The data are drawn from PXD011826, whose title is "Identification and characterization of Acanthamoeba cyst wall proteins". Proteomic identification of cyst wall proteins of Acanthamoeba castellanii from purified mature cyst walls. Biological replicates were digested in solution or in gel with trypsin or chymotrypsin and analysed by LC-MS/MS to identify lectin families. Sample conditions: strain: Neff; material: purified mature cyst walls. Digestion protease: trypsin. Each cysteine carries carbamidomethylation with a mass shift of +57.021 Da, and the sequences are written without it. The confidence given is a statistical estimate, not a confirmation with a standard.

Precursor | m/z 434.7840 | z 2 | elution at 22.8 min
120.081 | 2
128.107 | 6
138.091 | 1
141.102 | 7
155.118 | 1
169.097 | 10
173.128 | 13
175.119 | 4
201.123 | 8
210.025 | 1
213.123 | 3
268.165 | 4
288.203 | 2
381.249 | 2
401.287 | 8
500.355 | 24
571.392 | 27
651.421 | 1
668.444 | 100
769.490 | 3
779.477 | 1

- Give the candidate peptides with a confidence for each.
  VTPAVIIR
ID confidence: 99%
Also possible: nothing close

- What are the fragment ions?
  y6 at 668.444 | y5 at 571.392 | y4 at 500.355 | a2 at 173.128 | internal-PA at 169.097 | b2 at 201.123 | y3 at 401.287 | internal-PA-CO at 141.102 | internal-PAV at 268.165 | y1 at 175.119 | y7 at 769.490 | internal-PAVI at 381.249 | y2 at 288.203 | y6-NH3 at 651.421

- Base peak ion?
  The m/z 668.444 peak is y6, meaning the last 6 residues (PAVIIR), charge 1+.

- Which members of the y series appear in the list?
  y1, y2, y3, y4, y5, y6 and y7.

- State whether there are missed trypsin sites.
  No, none.

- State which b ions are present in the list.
  b2.